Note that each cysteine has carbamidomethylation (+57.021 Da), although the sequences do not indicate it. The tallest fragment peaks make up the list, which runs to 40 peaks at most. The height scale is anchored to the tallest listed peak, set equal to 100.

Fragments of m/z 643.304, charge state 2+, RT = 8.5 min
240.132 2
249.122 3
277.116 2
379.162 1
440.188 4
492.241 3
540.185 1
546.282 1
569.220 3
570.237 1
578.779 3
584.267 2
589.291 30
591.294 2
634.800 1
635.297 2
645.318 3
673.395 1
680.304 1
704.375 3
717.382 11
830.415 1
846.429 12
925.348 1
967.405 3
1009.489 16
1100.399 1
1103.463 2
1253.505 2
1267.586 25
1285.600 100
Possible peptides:
1) (+42.01)-AYYSIGDVAER - 90%
Mods: acetylation on the N-terminus
Monoisotopic mass: 1284.5986 Da
Intensity explained: 67%
Observed mass: 1284.593 Da
Fragment matches: 589.291 y5+, 846.429 y8+, 1009.489 y9+, 277.116 b2+, 249.122 a2+, 1285.600 p+

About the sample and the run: Proteolysis was carried out with trypsin. Acquired on timsTOF Pro.